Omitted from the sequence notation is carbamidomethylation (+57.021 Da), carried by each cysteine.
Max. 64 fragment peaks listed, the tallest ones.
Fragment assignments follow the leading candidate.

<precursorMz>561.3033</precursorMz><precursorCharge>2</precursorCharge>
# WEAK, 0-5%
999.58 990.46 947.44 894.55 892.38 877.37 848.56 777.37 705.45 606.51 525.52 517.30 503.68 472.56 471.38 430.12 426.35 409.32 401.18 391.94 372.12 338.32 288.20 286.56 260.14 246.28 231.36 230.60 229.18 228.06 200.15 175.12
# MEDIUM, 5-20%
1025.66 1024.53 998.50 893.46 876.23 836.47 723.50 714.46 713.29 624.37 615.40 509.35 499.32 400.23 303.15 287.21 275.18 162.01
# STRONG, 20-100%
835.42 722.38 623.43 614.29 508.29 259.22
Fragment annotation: 508.29 is y4; 614.29 is b5; 722.38 is y6; 835.42 is y7; 623.43 is y5; 259.22 is a2; 400.23 is b3; 509.35 is y4 M+1; 287.21 is b2; 713.29 is b6; 615.40 is b5 M+1; 723.50 is y6 M+1; 836.47 is y7 M+1; 499.32 is b4; 624.37 is y5 M+1; 303.15 is y5-H2O^2; 998.50 is y8; 714.46 is b6 M+1; 401.18 is b3 M+1; 175.12 is y1; 229.18 is y2-NH3; 372.12 is a3; 947.44 is b8; 228.06 is y2-H2O; 471.38 is a4; 999.58 is y8 M+1
Ranking:
#1 [Delta:H(2)C(2)]-PYIVDVYAR - 0.90
Explained intensity: 82% | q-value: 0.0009 | Protein: Enolase (eno, P37869) | Residues: 2-10 | Organism: Bacillus subtilis | Precursor neutral mass: 1120.592 Da

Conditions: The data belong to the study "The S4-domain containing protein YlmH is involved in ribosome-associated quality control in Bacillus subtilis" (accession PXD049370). Sample species: Bacillus subtilis subsp. subtilis str. 168. The study looks for new ribosome rescue factors in Bacillus subtilis and identifies YlmH as a ribosome-associated quality control factor. Proteomics of anti-FLAG pull-downs (YlmH-FLAG, other tagged proteins and an untagged control) confirmed that YlmH co-purifies with 50S ribosomal subunit proteins. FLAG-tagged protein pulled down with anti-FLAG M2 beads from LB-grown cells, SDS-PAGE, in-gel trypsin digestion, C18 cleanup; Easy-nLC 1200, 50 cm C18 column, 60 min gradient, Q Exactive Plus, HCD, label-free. Sample details: strain: 168; material: cells; medium: LB; extract: anti-FLAG affinity pull-down, in-gel tryptic digest. The proteins were cleaved with trypsin. Acquired on Q Exactive Plus. Fragment m/z values are accurate only to about 0.5.